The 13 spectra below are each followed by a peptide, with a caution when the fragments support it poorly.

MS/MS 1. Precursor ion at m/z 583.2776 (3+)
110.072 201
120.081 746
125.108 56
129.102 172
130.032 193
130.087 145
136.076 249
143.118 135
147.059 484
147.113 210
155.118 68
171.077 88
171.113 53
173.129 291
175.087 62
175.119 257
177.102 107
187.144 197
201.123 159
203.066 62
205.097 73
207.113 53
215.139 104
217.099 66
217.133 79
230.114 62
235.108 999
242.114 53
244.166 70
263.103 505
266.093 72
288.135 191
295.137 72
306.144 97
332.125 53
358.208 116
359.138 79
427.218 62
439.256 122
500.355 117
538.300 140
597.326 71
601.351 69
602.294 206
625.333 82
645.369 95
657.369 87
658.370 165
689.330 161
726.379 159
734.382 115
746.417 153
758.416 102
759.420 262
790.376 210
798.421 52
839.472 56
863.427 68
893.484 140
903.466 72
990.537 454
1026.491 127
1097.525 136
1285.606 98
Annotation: nothing assigned
Sequence: none found
Precursor neutral mass: 1746.811 Da

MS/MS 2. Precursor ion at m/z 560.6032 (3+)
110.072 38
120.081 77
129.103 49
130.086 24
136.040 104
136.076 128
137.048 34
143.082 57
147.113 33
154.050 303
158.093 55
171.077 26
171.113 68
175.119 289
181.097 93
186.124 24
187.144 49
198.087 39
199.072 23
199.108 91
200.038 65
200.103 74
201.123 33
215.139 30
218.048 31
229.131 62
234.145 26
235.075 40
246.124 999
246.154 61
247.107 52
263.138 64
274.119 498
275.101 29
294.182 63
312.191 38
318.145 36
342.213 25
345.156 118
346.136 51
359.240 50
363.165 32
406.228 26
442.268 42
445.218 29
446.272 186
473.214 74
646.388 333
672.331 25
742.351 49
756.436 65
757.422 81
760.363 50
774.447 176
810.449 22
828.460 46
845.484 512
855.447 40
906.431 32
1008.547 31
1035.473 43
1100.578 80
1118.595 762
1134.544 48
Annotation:
Imm-H 110.072
Imm-F 120.081
y1-H2O 129.103
y1-NH3 130.086
y1 147.113
b2-CH4SO 171.077
y2 234.145
b2 235.075
y4 406.228
y6 672.331
y8 906.431
y9 1035.473
y10 1134.544
Sequence: SM[Oxidation]PTIVEFSHETASK [90%]
Precursor neutral mass: 1678.788 Da

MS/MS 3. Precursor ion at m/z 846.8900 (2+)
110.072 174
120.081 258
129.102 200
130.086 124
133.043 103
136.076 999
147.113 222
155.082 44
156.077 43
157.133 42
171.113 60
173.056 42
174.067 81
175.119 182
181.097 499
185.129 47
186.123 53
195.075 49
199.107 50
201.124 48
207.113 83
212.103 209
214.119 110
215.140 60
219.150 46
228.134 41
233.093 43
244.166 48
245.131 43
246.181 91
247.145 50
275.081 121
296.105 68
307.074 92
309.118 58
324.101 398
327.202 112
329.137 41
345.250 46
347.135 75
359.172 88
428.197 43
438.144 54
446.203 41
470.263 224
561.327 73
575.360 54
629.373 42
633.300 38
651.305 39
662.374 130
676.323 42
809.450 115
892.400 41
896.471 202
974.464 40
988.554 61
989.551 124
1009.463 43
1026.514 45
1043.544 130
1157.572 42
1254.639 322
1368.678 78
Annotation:
Imm-F 120.081
y1-H2O 129.102
y1-NH3 130.086
Imm-C(cam) 133.043
Imm-Y 136.076
y1 147.113
NP internal 212.103
y2 246.181
C[Carbamidomethyl]N internal 275.081
a2 296.105
b2 324.101
y3 345.250
PNF internal 359.172
b3 438.144
PNFS internal 446.203
y5 561.327
y6 662.374
y12-NH3²⁺ 676.323
y7 809.450
y8 896.471
y9-NH3 1026.514
y9 1043.544
y10 1157.572
y11 1254.639
y12 1368.678
Sequence: YC[Carbamidomethyl]NPNFSFTSEVVK via the M+1 peak [99%]
Precursor neutral mass: 1691.765 Da (M+1 peak)

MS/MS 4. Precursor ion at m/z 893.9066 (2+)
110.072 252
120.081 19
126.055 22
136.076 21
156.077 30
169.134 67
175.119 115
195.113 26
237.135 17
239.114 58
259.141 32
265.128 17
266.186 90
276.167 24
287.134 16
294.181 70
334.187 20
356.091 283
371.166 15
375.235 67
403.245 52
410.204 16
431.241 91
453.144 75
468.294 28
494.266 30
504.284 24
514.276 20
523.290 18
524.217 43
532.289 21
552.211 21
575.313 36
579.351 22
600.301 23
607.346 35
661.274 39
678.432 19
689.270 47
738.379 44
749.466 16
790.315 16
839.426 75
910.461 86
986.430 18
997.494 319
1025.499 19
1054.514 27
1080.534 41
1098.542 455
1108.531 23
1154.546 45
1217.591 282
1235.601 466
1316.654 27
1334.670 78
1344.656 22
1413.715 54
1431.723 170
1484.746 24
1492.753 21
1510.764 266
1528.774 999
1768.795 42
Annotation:
Imm-H 110.072
Imm-Y 136.076
y1 175.119
PP internal 195.113
VH internal 237.135
HT internal 239.114
y2-NH3 259.141
y2 276.167
PPV internal 294.181
PVH internal 334.187
b3 356.091
y3 375.235
PPVH internal 431.241
b4 453.144
a5 524.217
PPVHT internal 532.289
b5 552.211
y5 575.313
a6 661.274
b6 689.270
y6 738.379
b7 790.315
y7 839.426
y8 910.461
y9 997.494
y10-H2O 1080.534
y10 1098.542
y11-H2O 1217.591
y11 1235.601
y12-H2O 1316.654
y12 1334.670
y13-H2O 1413.715
y13 1431.723
y14-H2O 1510.764
y14 1528.774
Sequence: C[Pyro-carbamidomethyl]DPPVHTSATYAEVTR [75%]
Precursor neutral mass: 1785.799 Da

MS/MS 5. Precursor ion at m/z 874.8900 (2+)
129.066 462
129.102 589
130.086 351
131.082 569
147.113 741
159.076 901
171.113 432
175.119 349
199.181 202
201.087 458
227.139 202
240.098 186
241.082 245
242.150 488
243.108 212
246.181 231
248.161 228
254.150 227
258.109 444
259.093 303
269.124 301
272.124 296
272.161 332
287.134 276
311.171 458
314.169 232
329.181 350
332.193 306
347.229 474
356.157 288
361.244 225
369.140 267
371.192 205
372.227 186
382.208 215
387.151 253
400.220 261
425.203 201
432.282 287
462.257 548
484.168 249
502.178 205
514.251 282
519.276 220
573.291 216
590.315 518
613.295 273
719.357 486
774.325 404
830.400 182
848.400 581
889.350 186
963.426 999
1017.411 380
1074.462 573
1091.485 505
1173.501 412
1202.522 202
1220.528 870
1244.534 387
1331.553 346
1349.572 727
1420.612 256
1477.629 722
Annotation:
GA internal 129.066
y1-H2O 129.102
y1-NH3 130.086
a2 131.082
y1 147.113
b2 159.076
LG internal 171.113
AE internal 201.087
EQ-H2O internal 240.098
EE-H2O internal 241.082
ALG internal 242.150
y2 246.181
b3-H2O 254.150
EQ internal 258.109
EE internal 259.093
b3 272.161
b4-H2O 311.171
b4 329.181
y3 347.229
EEQ-H2O internal 369.140
LGAE internal 371.192
a5 372.227
b5-H2O 382.208
EEQ internal 387.151
b5 400.220
y4 462.257
EEQD internal 502.178
y5-NH3 573.291
y5 590.315
y6 719.357
y7 848.400
y8 963.426
y9-NH3 1074.462
y9 1091.485
y10-H2O 1202.522
y10 1220.528
y11-H2O 1331.553
y11 1349.572
y12 1420.612
y13 1477.629
Sequence: SALGAEEQDEEQDTVK [90%]
Precursor neutral mass: 1747.765 Da

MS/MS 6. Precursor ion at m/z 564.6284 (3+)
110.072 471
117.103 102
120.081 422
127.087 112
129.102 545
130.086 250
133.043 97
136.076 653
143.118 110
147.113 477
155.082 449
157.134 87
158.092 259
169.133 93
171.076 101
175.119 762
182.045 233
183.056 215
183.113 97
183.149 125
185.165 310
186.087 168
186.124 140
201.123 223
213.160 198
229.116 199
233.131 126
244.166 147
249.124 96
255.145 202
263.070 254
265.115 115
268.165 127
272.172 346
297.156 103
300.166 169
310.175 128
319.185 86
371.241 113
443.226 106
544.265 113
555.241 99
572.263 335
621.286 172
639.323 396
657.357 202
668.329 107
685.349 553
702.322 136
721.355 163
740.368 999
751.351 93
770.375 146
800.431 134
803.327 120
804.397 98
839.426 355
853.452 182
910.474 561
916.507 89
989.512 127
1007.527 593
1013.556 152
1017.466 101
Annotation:
PG-CO internal 127.087
PG internal 155.082
y1-NH3 158.092
y1 175.119
b2 186.124
y2-NH3 255.145
IPG internal 268.165
y2 272.172
b3-H2O 297.156
y3 371.241
b4 443.226
b5-NH3 555.241
b5 572.263
y6 639.323
a6 657.357
b6-NH3 668.329
b6 685.349
y7 740.368
b8 839.426
y8 853.452
y9 910.474
y10-H2O 989.512
y10 1007.527
Sequence: KGEQEIPGLTD[Dehydrated]GNVPR [85%]
Precursor neutral mass: 1690.863 Da

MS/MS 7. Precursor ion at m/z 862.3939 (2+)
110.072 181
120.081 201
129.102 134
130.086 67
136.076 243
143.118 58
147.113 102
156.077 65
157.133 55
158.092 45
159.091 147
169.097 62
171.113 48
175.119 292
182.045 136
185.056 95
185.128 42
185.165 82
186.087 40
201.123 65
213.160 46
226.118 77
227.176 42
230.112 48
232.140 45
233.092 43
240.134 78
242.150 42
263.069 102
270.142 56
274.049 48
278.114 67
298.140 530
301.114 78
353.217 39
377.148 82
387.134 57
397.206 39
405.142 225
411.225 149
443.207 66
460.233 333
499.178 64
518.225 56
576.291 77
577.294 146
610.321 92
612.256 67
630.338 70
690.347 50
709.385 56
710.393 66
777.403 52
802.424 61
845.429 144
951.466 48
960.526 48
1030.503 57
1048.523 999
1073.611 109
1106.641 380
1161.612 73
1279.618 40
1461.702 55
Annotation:
Imm-F 120.081
y1-NH3 158.092
y1 175.119
y2 232.140
b2 263.069
N[Deamidated]GQ internal 301.114
y4-NH3 443.207
y4 460.233
b5-CH4SO 499.178
y6 630.338
y7 777.403
y9 951.466
y10-H2O 1030.503
y10 1048.523
y11 1161.612
y14 1461.702
Sequence: DM[Oxidation]N[Deamidated]GQLPSSFGLPMGR [85%]
Precursor neutral mass: 1722.773 Da

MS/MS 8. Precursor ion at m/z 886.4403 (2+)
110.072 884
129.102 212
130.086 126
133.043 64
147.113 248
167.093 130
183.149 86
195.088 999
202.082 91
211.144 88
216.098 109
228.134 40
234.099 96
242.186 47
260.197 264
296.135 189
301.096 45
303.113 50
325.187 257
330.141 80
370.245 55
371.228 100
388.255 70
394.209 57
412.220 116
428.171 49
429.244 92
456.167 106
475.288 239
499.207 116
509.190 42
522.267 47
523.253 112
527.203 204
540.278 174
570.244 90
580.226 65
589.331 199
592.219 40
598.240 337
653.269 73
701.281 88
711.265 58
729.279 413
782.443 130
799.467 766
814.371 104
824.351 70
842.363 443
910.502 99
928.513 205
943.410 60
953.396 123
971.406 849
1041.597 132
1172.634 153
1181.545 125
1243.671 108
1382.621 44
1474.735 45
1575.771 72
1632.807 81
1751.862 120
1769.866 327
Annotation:
Imm-H 110.072
y1-H2O 129.102
y1-NH3 130.086
Imm-C(cam) 133.043
y1 147.113
a2 167.093
PL-CO internal 183.149
b2 195.088
NS internal 202.082
PL internal 211.144
SQ internal 216.098
LN internal 228.134
y2-H2O 242.186
y2 260.197
b3 296.135
C[Carbamidomethyl]AA internal 303.113
PLN internal 325.187
NSQ internal 330.141
y3-H2O 370.245
y3-NH3 371.228
y3 388.255
PLNS internal 412.220
a4 428.171
b4 456.167
y4 475.288
a5 499.207
b5-H2O 509.190
b5 527.203
PLNSQ internal 540.278
a6 570.244
b6-H2O 580.226
y5 589.331
b6 598.240
a7 701.281
b7-H2O 711.265
b7 729.279
y7-NH3 782.443
y7 799.467
a8 814.371
b8-H2O 824.351
b8 842.363
y8-H2O 910.502
y8 928.513
a9 943.410
b9-H2O 953.396
b9 971.406
y9 1041.597
y10 1172.634
b11 1181.545
y11 1243.671
b13 1382.621
y13 1474.735
y15 1632.807
p 1769.866
Sequence: HGTC[Carbamidomethyl]AAMIEPLNSQLK via the M+2 peak [99%]
Precursor neutral mass: 1770.866 Da (M+2 peak)

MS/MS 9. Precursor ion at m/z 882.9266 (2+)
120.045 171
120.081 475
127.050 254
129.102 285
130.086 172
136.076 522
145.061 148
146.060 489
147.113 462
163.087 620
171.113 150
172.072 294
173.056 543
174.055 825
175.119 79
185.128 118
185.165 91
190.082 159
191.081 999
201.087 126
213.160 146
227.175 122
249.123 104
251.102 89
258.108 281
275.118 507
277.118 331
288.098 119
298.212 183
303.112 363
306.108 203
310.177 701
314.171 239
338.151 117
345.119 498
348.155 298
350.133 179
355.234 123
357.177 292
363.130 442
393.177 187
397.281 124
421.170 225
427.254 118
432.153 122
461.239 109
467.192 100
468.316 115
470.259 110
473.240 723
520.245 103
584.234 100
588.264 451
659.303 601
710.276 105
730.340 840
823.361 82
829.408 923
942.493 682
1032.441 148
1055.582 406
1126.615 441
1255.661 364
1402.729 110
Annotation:
Imm-F 120.081
y1-H2O 129.102
y1-NH3 130.086
Imm-Y 136.076
a2 145.061
y1 147.113
VA internal 171.113
b2 173.056
AL internal 185.128
IV-CO internal 185.165
EA internal 201.087
IV internal 213.160
LI internal 227.175
FE-CO internal 249.123
AAD internal 258.108
FE internal 277.118
ALI internal 298.212
DW[Trp->Kynurenin] internal 306.108
y2 310.177
EAL internal 314.171
W[Trp->Kynurenin]F internal 338.151
b3-H2O 345.119
FEA internal 348.155
ADY internal 350.133
IVAA internal 355.234
VAAD internal 357.177
b3 363.130
ALIV internal 397.281
AADY internal 421.170
EALI internal 427.254
FEAL internal 461.239
W[Trp->Kynurenin]FE internal 467.192
y3 473.240
y4 588.264
y5 659.303
b6 710.276
y6 730.340
b7 823.361
y7 829.408
y8 942.493
y9 1055.582
y10 1126.615
y11 1255.661
y12 1402.729
Sequence: GDW[Trp->Kynurenin]FEALIVAADYYK [90%]
Precursor neutral mass: 1763.839 Da

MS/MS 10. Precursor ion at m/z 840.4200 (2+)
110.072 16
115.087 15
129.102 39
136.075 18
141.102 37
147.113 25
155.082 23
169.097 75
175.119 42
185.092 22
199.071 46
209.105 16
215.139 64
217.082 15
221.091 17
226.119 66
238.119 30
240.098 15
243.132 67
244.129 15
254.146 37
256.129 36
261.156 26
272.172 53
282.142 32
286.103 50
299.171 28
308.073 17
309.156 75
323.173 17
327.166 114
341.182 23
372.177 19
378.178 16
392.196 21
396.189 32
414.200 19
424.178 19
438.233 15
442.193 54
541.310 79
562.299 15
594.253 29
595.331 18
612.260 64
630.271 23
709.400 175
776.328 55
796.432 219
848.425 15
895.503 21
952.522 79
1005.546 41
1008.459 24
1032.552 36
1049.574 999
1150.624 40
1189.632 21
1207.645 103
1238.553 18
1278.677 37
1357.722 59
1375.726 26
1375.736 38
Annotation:
PA-CO internal 141.102
PG internal 155.082
PA internal 169.097
y1 175.119
SP internal 185.092
b2-H2O 199.071
b2 217.082
PAG internal 226.119
SPA-H2O internal 238.119
GVS internal 244.129
SPA internal 256.129
y2 272.172
b3-H2O 286.103
PAGT internal 327.166
PGVS internal 341.182
PGVSP internal 438.233
y5 541.310
b7-H2O 612.260
b7 630.271
y7 709.400
y8 796.432
y9 895.503
y10 952.522
y11-NH3 1032.552
y11 1049.574
y12 1150.624
y13-H2O 1189.632
y13 1207.645
y14 1278.677
y15-H2O 1357.722
y15 1375.736
Sequence: DTSPAGTPGVSPAPATPR via the M+1 peak [90%]
Precursor neutral mass: 1678.825 Da (M+1 peak)

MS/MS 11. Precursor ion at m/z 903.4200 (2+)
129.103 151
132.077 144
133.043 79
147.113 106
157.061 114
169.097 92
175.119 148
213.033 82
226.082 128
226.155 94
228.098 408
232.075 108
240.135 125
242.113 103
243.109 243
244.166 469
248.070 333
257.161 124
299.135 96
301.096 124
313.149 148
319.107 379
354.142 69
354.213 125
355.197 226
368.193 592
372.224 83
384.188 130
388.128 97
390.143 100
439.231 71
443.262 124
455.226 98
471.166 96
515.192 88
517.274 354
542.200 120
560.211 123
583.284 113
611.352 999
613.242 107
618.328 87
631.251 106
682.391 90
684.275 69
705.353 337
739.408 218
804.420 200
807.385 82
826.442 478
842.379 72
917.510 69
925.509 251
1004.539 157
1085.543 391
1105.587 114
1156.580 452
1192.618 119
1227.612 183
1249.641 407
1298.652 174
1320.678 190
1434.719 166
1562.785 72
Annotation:
y1-H2O 129.103
Imm-C(cam) 133.043
y1 147.113
AP internal 169.097
y2-H2O 226.155
C[Carbamidomethyl]A internal 232.075
APA internal 240.135
y2 244.166
b2 248.070
b3-H2O 301.096
SGAP internal 313.149
b3 319.107
y3-H2O 354.213
y3-NH3 355.197
PAAQ internal 368.193
y3 372.224
b4-H2O 388.128
y4 443.262
b6-H2O 560.211
y6 611.352
b7-H2O 631.251
y7 682.391
y8 739.408
y9 826.442
y10 925.509
y11 1085.543
y12 1156.580
y13 1227.612
y14 1298.652
Sequence: SC[Carbamidomethyl]ASTAAAC[Carbamidomethyl]VSGAPAAQPK via the M+1 peak [99%]
Precursor neutral mass: 1804.825 Da (M+1 peak)

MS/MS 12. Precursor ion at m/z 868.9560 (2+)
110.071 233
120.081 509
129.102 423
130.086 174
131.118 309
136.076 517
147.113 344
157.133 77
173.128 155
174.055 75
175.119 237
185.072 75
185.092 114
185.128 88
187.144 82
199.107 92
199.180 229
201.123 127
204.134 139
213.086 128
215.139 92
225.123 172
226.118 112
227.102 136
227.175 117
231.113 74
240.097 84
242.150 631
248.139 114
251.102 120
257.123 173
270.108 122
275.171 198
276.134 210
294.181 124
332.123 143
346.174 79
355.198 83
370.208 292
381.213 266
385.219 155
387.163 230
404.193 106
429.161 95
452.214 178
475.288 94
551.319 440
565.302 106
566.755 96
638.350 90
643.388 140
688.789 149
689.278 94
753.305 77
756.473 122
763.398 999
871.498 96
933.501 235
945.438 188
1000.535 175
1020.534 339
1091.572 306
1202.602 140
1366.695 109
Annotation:
Imm-F 120.081
y1-H2O 129.102
y1-NH3 130.086
y1 147.113
LS-CO internal 173.128
PN[Deamidated]-CO internal 185.092
LS internal 201.123
PN[Deamidated] internal 213.086
b2-NH3 225.123
b2 242.150
QF-CO internal 248.139
QQ internal 257.123
PN[Deamidated]G internal 270.108
QF internal 276.134
y2 294.181
SGLP internal 355.198
b3 370.208
y3 381.213
QQF internal 404.193
y5 551.319
y7 763.398
y9 933.501
y10 1020.534
y11 1091.572
y12-NH3 1202.602
y13 1366.695
Sequence: LQQFQASGLPN[Deamidated]GLSFK via the M+1 peak [55%]
Precursor neutral mass: 1735.897 Da (M+1 peak)

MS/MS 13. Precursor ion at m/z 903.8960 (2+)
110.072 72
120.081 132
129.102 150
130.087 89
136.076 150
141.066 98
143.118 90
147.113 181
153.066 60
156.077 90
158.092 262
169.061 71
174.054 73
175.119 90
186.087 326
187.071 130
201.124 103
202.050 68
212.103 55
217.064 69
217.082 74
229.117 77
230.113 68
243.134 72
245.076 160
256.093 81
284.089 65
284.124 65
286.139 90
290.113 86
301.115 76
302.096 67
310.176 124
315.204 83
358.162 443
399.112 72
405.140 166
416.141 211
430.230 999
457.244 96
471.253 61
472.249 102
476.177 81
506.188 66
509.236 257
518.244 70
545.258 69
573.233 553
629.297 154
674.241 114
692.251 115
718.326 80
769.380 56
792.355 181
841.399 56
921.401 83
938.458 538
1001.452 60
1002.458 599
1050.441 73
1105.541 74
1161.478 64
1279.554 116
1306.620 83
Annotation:
y1-H2O 129.102
y1-NH3 130.087
y1 147.113
PGG internal 212.103
b2 217.082
b3-H2O 256.093
PGE internal 284.124
GEW[Dioxidation] internal 405.140
y4 430.230
GEW[Dioxidation]A internal 476.177
TGEW[Dioxidation] internal 506.188
y5 545.258
PGGM[Oxidation]VD internal 573.233
b6-H2O 674.241
b6 692.251
y10-CH4SO 938.458
y10 1002.458
Sequence: DTGEW[Dioxidation]ALPGGM[Oxidation]VDPGEK [30%]; DTGEW[Dioxidation]ALP[Oxidation]GGMVDPGEK [10%]
Precursor neutral mass: 1805.777 Da

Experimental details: The study covers Spodoptera frugiperda and Trichoplusia ni. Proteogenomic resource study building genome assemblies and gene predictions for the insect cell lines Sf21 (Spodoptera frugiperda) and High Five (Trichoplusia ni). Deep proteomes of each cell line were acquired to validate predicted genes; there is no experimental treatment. Proteolysis was carried out with trypsin. The peak lists were processed by MaxQuant, which moves fragments of known charge to their 1+ m/z.